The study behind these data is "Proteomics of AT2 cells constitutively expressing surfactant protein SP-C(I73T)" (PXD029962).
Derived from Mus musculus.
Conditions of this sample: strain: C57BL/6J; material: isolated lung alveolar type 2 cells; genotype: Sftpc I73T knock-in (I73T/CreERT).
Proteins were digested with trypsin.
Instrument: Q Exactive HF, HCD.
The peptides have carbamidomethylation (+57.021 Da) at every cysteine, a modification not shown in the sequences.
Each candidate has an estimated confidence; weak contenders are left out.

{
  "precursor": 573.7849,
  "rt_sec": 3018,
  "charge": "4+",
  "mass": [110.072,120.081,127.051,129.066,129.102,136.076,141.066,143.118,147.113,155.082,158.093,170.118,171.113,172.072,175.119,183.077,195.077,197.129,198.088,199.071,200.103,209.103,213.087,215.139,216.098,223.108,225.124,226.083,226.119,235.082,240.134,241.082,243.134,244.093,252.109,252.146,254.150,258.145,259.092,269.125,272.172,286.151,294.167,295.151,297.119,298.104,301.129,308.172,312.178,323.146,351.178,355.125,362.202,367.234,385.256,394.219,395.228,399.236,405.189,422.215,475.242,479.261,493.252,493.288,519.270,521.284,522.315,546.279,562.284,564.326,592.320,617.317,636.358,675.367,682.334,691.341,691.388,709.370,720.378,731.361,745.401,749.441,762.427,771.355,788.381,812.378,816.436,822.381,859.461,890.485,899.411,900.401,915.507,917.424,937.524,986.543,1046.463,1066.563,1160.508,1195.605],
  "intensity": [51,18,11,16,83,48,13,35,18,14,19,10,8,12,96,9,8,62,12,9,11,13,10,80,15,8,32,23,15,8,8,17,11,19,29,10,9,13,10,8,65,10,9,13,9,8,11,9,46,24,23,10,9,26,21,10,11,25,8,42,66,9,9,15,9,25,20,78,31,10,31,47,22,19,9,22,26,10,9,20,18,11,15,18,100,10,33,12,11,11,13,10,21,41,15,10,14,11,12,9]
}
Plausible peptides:
1) ELGLVNHAVAQNEEGNAAYHR (99%)
Elemental formula: C97H150N32O33 | Calculated monoisotopic mass: 2291.1043 Da | Share of listed intensity explained: 56% | Bond coverage: 11 of 20 | Protein's organism: Mus musculus | Neutral mass: 2291.110 Da
What each peak is: y7 788.381; y1 175.119; a2 215.139; y4 546.279; y3 475.242; imm(H) 110.072; imm(Y) 136.076; y5 617.317; y2 312.178; int(VNHA) 422.215; y8 917.424; int(LG-28) 143.118; b8-18 816.436; b2-18 225.124; int(NH) 252.109; int(NHA) 323.146; int(NE-18) 226.083; int(VNH) 351.178; b9-18 915.507; y6 731.361; int(NE) 244.093; y1-17 158.093; y7-17 771.355; b7-18 745.401; int(EE-18) 241.082; int(NE-28) 216.098; y9 1046.463; y2-17 295.151; int(HA) 209.103; y8-18 899.411; y10 1160.508; int(GN) 172.072; b2 243.134; b4-18 395.228; int(AQ) 200.103; int(YH) 301.129; int(EE) 259.092; y8-17 900.401; b10-18 986.543; y2-18 294.167; int(HAV) 308.172; int(LG) 171.113